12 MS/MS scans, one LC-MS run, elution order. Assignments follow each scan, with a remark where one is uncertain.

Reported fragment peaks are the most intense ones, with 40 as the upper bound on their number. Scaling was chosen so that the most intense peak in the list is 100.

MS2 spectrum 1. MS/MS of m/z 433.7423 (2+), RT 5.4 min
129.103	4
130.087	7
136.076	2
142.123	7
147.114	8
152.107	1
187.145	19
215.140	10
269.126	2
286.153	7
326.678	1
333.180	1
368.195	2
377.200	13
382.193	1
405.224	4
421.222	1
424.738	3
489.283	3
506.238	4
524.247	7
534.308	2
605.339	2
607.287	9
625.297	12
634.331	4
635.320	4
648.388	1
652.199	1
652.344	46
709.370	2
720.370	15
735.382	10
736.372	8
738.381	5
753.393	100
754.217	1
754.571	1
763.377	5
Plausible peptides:
  ITYRADK (0.99)
PTMs: none; Precursor mass error: +4.9 ppm; Protein's organism: Acididesulfobacillus acetoxydans
Fragment ions:
* 129.103 = y1-H2O
* 130.087 = y1-NH3
* 136.076 = Imm-Y
* 147.114 = y1
* 187.145 = a2
* 215.140 = b2
* 326.678 = y5++
* 333.180 = y3
* 368.195 = y6-H2O++
* 377.200 = y6++
* 421.222 = internal TYR
* 424.738 = parent-H2O++
* 489.283 = y4
* 506.238 = internal YRAD
* 534.308 = b4
* 605.339 = b5
* 634.331 = y5-H2O
* 635.320 = y5-NH3
* 652.344 = y5
* 720.370 = b6
* 735.382 = y6-H2O
* 736.372 = y6-NH3
* 753.393 = y6

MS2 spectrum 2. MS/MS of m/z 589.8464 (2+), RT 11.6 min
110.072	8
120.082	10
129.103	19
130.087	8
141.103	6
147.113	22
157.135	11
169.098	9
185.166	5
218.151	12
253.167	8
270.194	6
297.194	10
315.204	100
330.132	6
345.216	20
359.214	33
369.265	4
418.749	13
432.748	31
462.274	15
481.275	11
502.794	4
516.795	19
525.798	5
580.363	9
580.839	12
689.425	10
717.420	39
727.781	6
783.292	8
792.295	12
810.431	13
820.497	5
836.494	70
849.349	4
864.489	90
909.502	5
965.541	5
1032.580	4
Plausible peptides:
  IRVPGGHFPAK (0.99)
PTMs: none; Precursor mass error: +5.3 ppm; Protein's organism: Acididesulfobacillus acetoxydans
Fragment ions:
* 110.072 = Imm-H
* 120.082 = Imm-F
* 129.103 = y1-H2O
* 130.087 = y1-NH3
* 141.103 = internal PA-CO
* 147.113 = y1
* 169.098 = internal PA
* 218.151 = y2
* 253.167 = b2-NH3
* 270.194 = b2
* 297.194 = y3-H2O
* 315.204 = y3
* 359.214 = b7++
* 369.265 = b3
* 432.748 = b8++
* 462.274 = y4
* 481.275 = b9++
* 516.795 = b10++
* 580.363 = b6
* 580.839 = parent-H2O++
* 689.425 = a7
* 717.420 = b7
* 810.431 = y8
* 836.494 = a8
* 864.489 = b8
* 909.502 = y9
* 1032.580 = b10

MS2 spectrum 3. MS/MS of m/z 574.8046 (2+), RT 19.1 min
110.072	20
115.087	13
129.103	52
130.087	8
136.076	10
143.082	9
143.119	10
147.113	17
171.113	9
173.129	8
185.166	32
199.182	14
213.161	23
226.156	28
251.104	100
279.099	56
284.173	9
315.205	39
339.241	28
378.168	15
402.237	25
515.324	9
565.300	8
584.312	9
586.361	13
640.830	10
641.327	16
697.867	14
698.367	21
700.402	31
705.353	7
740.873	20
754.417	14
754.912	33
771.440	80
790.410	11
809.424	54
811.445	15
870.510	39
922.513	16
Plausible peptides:
  DYVANALSPAK (0.99)
PTMs: none; Precursor mass error: +6.4 ppm; Protein's organism: Acididesulfobacillus acetoxydans
Fragment ions:
* 129.103 = y1-H2O
* 130.087 = y1-NH3
* 136.076 = Imm-Y
* 143.119 = internal VA-CO
* 147.113 = y1
* 171.113 = internal VA
* 251.104 = a2
* 279.099 = b2
* 315.205 = y3
* 378.168 = b3
* 402.237 = y4
* 515.324 = y5
* 586.361 = y6
* 700.402 = y7
* 754.417 = y8-NH3
* 771.440 = y8
* 870.510 = y9
Probable co-eluting peptide: PKIPFGPTYK/2 at m/z 574.33, with b2 226.156, b3 339.241, y5 565.300, y7 809.424, y8 922.513

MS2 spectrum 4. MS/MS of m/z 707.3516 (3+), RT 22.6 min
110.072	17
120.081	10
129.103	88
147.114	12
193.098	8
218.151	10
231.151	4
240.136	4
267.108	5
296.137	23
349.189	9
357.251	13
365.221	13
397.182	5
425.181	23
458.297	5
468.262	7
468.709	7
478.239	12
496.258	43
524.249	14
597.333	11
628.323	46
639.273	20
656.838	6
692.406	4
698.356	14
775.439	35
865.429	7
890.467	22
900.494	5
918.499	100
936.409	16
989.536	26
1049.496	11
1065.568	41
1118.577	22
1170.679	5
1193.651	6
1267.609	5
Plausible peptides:
  EKTPSPYAFSFPEAHQAGR (0.60)
Fragment ions:
* 110.072 = Imm-H
* 120.081 = Imm-F
* 240.136 = b2-H2O
* 865.429 = y8
Probable co-eluting peptide: TGHEVDPAEIFAK/2 at m/z 707.36, with y1 147.114, y2 218.151, b3 296.137, y3 365.221, b4 425.181, b5 524.249, b6 639.273, y7 775.439, y8 890.467, b9 936.409, y9 989.536, b10 1049.496, y10 1118.577

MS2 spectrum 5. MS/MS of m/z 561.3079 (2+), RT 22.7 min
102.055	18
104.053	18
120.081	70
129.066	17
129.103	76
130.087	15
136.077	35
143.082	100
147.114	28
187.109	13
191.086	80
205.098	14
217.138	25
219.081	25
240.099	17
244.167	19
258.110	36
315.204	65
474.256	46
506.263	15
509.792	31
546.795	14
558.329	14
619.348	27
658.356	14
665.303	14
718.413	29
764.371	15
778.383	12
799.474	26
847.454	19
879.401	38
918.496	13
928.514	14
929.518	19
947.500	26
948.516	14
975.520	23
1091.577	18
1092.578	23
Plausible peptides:
  FKKLWEDVG (0.60)
Fragment ions:
* 102.055 = Imm-E
* 120.081 = Imm-F
* 474.256 = b7++
* 947.500 = b7

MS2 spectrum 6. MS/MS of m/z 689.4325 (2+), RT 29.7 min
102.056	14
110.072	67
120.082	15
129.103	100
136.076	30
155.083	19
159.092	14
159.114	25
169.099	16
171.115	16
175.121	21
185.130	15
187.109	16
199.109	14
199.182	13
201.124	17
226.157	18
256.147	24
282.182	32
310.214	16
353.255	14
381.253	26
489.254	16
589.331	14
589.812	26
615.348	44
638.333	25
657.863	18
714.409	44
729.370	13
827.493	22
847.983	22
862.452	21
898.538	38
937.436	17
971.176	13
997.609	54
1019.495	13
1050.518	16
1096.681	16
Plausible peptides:
  APLVVALVGPTGVGK (0.99)
PTMs: none; Precursor mass error: +8.2 ppm; Protein's organism: Acididesulfobacillus acetoxydans
Fragment ions:
* 129.103 = y1-H2O
* 169.099 = b2
* 187.109 = y2-NH3
* 282.182 = b3
* 310.214 = internal PLV
* 353.255 = a4
* 381.253 = b4
* 615.348 = y7
* 714.409 = y8
* 827.493 = y9
* 898.538 = y10
* 997.609 = y11
* 1096.681 = y12

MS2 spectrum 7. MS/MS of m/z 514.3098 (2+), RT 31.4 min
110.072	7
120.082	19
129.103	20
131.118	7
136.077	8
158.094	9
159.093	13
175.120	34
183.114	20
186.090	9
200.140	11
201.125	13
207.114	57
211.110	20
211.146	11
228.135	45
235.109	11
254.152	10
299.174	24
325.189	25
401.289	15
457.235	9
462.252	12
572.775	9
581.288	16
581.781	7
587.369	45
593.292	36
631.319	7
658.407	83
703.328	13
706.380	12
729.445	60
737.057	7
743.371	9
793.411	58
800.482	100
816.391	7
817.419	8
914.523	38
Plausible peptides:
  LNAAAWLIR (0.99)
PTMs: none; Precursor mass error: +7.4 ppm; Protein's organism: Acididesulfobacillus acetoxydans
Fragment ions:
* 158.094 = y1-NH3
* 159.093 = Imm-W
* 175.120 = y1
* 200.140 = a2
* 211.110 = b2-NH3
* 228.135 = b2
* 299.174 = b3
* 401.289 = y3
* 587.369 = y4
* 658.407 = y5
* 729.445 = y6
* 800.482 = y7
* 914.523 = y8
Probable co-eluting peptide: SFSLMMGVR/2 at m/z 514.26, with b2 235.109, y4 462.252, y5 593.292, y6 706.380, y7 793.411

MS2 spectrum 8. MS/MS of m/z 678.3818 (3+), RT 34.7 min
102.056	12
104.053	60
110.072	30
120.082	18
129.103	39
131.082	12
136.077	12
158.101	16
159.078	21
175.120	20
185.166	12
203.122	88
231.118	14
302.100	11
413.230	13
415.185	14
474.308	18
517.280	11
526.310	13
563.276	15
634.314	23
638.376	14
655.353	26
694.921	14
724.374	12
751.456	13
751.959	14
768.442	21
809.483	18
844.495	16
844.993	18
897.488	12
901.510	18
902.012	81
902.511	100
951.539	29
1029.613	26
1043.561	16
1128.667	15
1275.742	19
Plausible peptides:
  MVDADILFVKQVEEKIR (0.99)
PTMs: none; Precursor mass error: +10.3 ppm; Protein's organism: Acididesulfobacillus acetoxydans
Fragment ions:
* 102.056 = Imm-E
* 104.053 = Imm-M
* 120.082 = Imm-F
* 175.120 = y1
* 203.122 = a2
* 231.118 = b2
* 302.100 = internal DAD
* 415.185 = internal DADI
* 638.376 = y10++
* 694.921 = y11++
* 751.456 = y12++
* 751.959 = y12++ isotope
* 844.495 = y14++
* 844.993 = y14++ isotope
* 901.510 = y7
* 902.012 = y15++
* 902.511 = y15++ isotope
* 951.539 = y16++
* 1029.613 = y8
* 1128.667 = y9
* 1275.742 = y10

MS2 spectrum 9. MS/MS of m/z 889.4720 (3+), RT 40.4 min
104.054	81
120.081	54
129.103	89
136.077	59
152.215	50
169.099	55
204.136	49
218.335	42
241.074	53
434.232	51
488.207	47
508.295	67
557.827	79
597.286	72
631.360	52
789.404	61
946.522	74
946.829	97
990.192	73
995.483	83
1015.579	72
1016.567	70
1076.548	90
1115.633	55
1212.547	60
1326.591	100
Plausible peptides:
  LIVKDFPAMVIIDSEGNNLYETGK (0.90)
PTMs: none; Precursor mass error: +10.1 ppm; Protein's organism: Acididesulfobacillus acetoxydans
Fragment ions:
* 104.054 = Imm-M
* 120.081 = Imm-F
* 129.103 = y1-H2O
* 136.077 = Imm-Y
* 169.099 = internal PA
* 204.136 = y2
* 434.232 = y4
* 508.295 = b9++
* 557.827 = b10++
* 597.286 = y5
* 995.483 = y9
* 1015.579 = b9
* 1326.591 = y12

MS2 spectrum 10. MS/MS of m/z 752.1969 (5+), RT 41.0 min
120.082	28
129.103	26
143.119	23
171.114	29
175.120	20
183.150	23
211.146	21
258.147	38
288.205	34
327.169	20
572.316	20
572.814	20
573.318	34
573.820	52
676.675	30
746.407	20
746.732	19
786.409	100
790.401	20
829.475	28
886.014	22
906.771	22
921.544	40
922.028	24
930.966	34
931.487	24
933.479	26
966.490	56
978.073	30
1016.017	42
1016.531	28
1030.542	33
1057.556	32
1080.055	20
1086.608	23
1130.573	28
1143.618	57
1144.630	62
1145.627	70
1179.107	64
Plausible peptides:
  SGIGPVTRFDVSALPTQVAGEVKDFQPENWLDRK (0.90)
PTMs: none; Precursor mass error: +5.6 ppm; Protein's organism: Acididesulfobacillus acetoxydans
Fragment ions:
* 120.082 = Imm-F
* 129.103 = y1-H2O
* 258.147 = b3
* 327.169 = internal PTQ
* 786.409 = y20+++
* 930.966 = y15++
* 966.490 = y16++
* 1016.017 = y17++
* 1030.542 = b10
* 1057.556 = y8
* 1080.055 = y18++
* 1130.573 = y19++
* 1179.107 = y20++

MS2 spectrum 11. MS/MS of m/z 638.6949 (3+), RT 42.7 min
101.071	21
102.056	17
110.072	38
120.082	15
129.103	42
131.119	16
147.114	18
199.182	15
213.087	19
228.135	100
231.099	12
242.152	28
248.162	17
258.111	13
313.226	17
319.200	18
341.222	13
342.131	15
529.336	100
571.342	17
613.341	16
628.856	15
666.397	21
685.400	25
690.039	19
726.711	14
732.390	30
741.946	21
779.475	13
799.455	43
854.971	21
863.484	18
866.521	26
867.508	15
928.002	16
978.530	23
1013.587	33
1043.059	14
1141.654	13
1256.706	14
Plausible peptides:
  DDLTRDQALLLLTDLAK (0.60)
Fragment ions:
* 101.071 = Imm-Q
* 129.103 = y1-H2O
* 147.114 = y1
* 313.226 = y3-H2O
Probable co-eluting peptide: GGLLQETEQDLLDKFSLHPLATK/4 at m/z 639.10, with b3 228.135, y2 248.162, y3 319.200, y5 529.336, y6 666.397, y7 779.475, y11 1256.706

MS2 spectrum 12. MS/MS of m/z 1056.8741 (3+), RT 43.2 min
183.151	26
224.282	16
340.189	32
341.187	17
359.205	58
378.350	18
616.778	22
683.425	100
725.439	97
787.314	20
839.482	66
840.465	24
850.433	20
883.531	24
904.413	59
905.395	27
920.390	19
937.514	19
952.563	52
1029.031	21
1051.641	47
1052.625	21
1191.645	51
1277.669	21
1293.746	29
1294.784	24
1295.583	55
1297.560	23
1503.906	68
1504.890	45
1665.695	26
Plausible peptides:
  IMRQEDMPFM[+15.9949]PDGTPIEIVLNPLGVPSR (0.85)
PTMs: oxidation on M10; Precursor mass error: +5.9 ppm; Protein's organism: Acididesulfobacillus acetoxydans
Fragment ions:
* 340.189 = internal PIE
* 341.187 = y3-H2O
* 359.205 = y3
* 725.439 = y7
* 839.482 = y8
* 904.413 = b7
* 937.514 = y18++
* 952.563 = y9
* 1051.641 = y10
* 1293.746 = y12
* 1295.583 = b10
* 1503.906 = y14
* 1665.695 = b14

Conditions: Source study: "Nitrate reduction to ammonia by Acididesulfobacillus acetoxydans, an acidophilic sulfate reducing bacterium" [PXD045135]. Organism of origin: Acididesulfobacillus acetoxydans. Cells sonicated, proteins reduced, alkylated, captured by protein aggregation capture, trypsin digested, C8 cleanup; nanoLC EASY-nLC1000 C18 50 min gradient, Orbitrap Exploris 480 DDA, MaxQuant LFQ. Cleaved with trypsin. Setup: Orbitrap Exploris 480, HCD.